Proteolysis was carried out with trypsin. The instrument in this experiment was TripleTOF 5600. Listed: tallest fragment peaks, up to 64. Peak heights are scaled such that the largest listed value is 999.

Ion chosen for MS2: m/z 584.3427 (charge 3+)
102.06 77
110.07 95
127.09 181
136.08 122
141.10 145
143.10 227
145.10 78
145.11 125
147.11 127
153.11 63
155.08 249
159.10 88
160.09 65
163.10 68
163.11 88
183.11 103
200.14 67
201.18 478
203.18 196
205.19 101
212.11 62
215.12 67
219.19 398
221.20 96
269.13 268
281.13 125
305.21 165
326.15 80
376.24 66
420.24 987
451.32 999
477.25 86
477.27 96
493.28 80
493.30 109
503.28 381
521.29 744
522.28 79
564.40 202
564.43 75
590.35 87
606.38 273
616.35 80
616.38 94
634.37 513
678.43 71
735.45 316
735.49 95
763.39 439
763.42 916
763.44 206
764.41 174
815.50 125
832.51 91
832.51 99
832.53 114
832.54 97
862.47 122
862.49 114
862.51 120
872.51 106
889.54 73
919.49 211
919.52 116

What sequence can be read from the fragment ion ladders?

Charge 3+ and m/z 584.3427 put the neutral mass of the precursor at 1750.006 Da.

y-ion ladder, read starting at the C-terminus, from H2O plus a proton (19.018):
y1 451.32: +432.30 = K(+304.21)
y2 564.40: +113.08 = L/I
y3 678.43: +114.03 = N
y5 832.51: +154.08 = perhaps G + P (order unknown)
y6 889.54: +57.03 = G
From the last y ion to the whole peptide (MH+): 861.47 = a gap, not read here

With a proton (1.007) as the starting point, the b ladder from the N-terminus reads:
b1 420.24: +419.23 = D with the terminal +304.21
b2 521.29: +101.05 = T
b3 634.37: +113.08 = L/I
b4 763.42: +129.05 = E
b5 862.49: +99.07 = V

Partial sequence: [iTRAQ8plex]-DTLEVG<gap 154.08>NLK[iTRAQ8plex]. L stands for leucine or isoleucine, which have the same mass.

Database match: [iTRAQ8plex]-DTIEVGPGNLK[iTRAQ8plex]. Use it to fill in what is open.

154.08 = PG (calculated 154.074)
Total: 1750.009 Da calculated, 1750.006 Da from the precursor.

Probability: 99%
Fragment ions: y1 at 451.32 | b1 at 420.24 | b4 at 763.42 | b2 at 521.29 | b3 at 634.37 | b2-H2O at 503.28 | a3 at 606.38 | PGN internal at 269.13 | GP internal at 155.08 | b6 at 919.49 | y2 at 564.40 | GP-CO internal at 127.09 | y5-NH3 at 815.50 | b5 at 862.49 | a2 at 493.30 | y6-NH3 at 872.51 | y5 at 832.51 | GPGN internal at 326.15 | E immonium at 102.06 | y6 at 889.54 | y3 at 678.43